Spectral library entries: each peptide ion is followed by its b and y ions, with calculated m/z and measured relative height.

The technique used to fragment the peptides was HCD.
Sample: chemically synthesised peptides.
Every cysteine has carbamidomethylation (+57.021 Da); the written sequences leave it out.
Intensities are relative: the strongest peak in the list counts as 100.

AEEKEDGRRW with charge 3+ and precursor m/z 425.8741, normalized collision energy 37
287.664|100 [y4++]
538.268|51 [y8++]
473.746|37 [y7++]
602.789|29 [y9++]
345.178|19 [y5++]
201.087|17 [b2]
409.699|11 [y6++]
574.321|7 [y4]
361.198|6 [y2]
205.097|4 [y1]

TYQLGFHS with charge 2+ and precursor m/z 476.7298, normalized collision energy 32
243.109|100 [y2]
447.199|81 [y4]
560.283|68 [y5]
265.118|37 [b2]
688.341|36 [y6]
393.177|12 [b3]
390.177|10 [y3]
851.405|10 [y7]

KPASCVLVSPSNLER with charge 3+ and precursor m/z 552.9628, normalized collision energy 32
715.373|100 [y6]
802.405|89 [y7]
643.323|69 [b6]
756.407|60 [b7]
358.190|44 [y6++]
901.474|42 [y8]
618.321|30 [y5]
716.367|26 [y13++]
544.255|22 [b5]
855.476|18 [b8]
401.706|14 [y7++]
175.119|12 [y1]
531.289|12 [y4]
942.508|7 [b9]
322.165|5 [b6++]
378.707|5 [b7++]
1014.558|5 [y9]
272.631|3 [b5++]
417.246|3 [y3]
471.758|3 [b9++]
304.162|2 [y2]
384.224|2 [b4]
226.155|1 [b2]

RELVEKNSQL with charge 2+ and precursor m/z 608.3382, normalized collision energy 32
627.346|100 [b5]
498.303|68 [b4]
755.441|59 [b6]
869.484|41 [b7]
478.762|35 [b8++]
542.791|24 [b9++]
956.516|21 [b8]
399.235|18 [b3]
435.246|18 [b7++]
260.160|15 [y2]
286.151|9 [b2]
347.193|9 [y3]
589.330|9 [y5]
718.373|9 [y6]
461.235|6 [y4]